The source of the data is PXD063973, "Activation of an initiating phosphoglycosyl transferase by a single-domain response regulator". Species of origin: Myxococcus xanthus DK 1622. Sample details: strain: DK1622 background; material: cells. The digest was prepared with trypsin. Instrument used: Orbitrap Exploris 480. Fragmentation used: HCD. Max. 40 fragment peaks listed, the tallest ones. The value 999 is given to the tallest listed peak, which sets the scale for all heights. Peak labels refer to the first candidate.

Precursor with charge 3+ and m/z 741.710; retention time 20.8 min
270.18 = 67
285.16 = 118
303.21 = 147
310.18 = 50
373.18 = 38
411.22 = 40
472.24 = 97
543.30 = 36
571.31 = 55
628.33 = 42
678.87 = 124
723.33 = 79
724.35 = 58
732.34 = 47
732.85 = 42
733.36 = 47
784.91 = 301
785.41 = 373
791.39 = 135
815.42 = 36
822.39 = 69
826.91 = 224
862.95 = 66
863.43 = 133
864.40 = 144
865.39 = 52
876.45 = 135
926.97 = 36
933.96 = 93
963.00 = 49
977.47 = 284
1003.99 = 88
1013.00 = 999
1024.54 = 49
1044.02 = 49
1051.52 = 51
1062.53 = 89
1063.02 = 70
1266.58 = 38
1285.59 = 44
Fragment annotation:
310.18: y2 +YK
411.22: y3 +T
1051.52: y9
791.39: y14^2+
826.91: y15^2+ +A
876.45: y16^2+ +V
933.96: y17^2+ +D
977.47: y18^2+ +S
1013.00: y19^2+ +A
1062.53: y20^2+ +V
270.18: b3 +VVA
472.24: b5 +SD
571.31: b6 +V
1003.99: y19-H2O^2+
733.36: b15-H2O^2+
Sequence: VVASDVAGTTRDPVDSELTYK
How sure: very strong, 99%
Formula: C95H155N25O36 | Matched intensity: 52% | Bonds covered: 10 of 20 | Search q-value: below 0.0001 | Protein: GTPase Der (der, Q1D5X5) | Taxon: Myxococcus xanthus | Measured neutral mass: 2222.108 Da | Stretches of unproven order: G8-D12, P13-L18, Y20-K21